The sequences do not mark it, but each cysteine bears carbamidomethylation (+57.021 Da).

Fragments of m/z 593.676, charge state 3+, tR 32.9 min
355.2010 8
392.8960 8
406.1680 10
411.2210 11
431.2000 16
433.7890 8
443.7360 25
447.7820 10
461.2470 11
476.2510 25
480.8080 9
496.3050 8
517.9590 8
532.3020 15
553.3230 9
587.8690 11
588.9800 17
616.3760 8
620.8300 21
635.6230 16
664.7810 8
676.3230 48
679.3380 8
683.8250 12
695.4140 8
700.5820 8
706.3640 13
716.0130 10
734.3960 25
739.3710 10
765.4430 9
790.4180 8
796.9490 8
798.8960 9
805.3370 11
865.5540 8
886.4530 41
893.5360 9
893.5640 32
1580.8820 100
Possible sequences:
1) VVLARPGSLPLAEAETR, 90%
Modifications: none
Matched intensity: 53%
Bond coverage: 7 of 16
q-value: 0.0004
Species: Chlamydomonas reinhardtii
Neutral mass: 1778.006 Da
Ion assignments: int. PLAE = 411.22 | y8++ = 443.74 | y4 = 476.25 | b12++ = 587.87 | y12++ = 620.83 | y6 = 676.32 | y14++ = 734.40 | y8 = 886.45 | b9 = 893.56 | y15 = 1580.88

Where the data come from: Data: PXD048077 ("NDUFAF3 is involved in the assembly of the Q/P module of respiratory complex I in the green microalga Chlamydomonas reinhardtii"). Species of origin: Chlamydomonas reinhardtii. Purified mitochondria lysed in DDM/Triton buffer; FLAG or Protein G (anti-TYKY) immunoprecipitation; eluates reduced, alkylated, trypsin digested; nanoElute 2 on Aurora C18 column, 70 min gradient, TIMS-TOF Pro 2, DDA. Recorded for this sample: material: purified mitochondria; extract: immunoprecipitation eluate. Proteins were cut into peptides with trypsin. Instrument | Q Exactive.